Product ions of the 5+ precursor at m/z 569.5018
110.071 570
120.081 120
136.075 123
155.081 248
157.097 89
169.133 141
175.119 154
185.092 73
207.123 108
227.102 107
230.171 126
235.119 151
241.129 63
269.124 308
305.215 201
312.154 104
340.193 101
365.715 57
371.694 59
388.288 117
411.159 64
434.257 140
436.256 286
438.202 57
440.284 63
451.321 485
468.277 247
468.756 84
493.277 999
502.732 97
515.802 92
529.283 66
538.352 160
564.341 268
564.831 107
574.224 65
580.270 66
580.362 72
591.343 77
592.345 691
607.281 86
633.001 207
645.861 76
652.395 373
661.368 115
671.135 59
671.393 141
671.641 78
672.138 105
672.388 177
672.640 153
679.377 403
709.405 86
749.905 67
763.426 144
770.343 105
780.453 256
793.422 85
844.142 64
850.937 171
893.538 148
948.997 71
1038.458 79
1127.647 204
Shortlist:
#1 (+304.21)-MGVSPGNPVDSHAYPHIQNSK(+304.21) - 0.99
Mods: a TMTpro tag on the N-terminus and a TMTpro tag on K21; Share of listed intensity explained: 68%; Protein: BCL-6 corepressor (BCOR, Q6W2J9); Position in protein: 291-311; Taxon: Homo sapiens; Neutral mass: 2842.473 Da; Residues whose order the peaks leave open: P5-N7, P8-V9, H12-A13
Identified fragments:
110.071 570 H immonium
120.081 120 none
136.075 123 Y immonium
155.081 248 PG internal
157.097 89 GV internal
169.133 141 none
175.119 154 none
185.092 73 SP internal
207.123 108 PH-CO internal
227.102 107 none
230.171 126 none
235.119 151 PH internal
241.129 63 none
269.124 308 PGN internal
305.215 201 intact tag
312.154 104 PVD internal
340.193 101 none
365.715 57 none
371.694 59 none
388.288 117 none
411.159 64 DSHA internal
434.257 140 none
436.256 286 b1
438.202 57 none
440.284 63 none
451.321 485 y1
468.277 247 none
468.756 84 none
493.277 999 b2
502.732 97 none
515.802 92 y6²⁺
529.283 66 y11³⁺
538.352 160 y2
564.341 268 none
564.831 107 none
574.224 65 none
580.270 66 PGNPVD internal
580.362 72 none
591.343 77 none
592.345 691 b3
607.281 86 PVDSHA internal
633.001 207 y14³⁺
645.861 76 y8²⁺
652.395 373 y3
661.368 115 b4-H2O
671.135 59 none
671.393 141 none
671.641 78 none
672.138 105 none
672.388 177 none
672.640 153 none
679.377 403 b4
709.405 86 none
749.905 67 y10²⁺
763.426 144 y4-NH3
770.343 105 none
780.453 256 y4
793.422 85 y11²⁺
844.142 64 none
850.937 171 y12²⁺
893.538 148 y5
948.997 71 y14²⁺
1038.458 79 none
1127.647 204 y7

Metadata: In terms of species, the sample is from Homo sapiens. Conditions of this sample: material: cells. Digestion of the proteins employed trypsin. The technique used to fragment the peptides was HCD.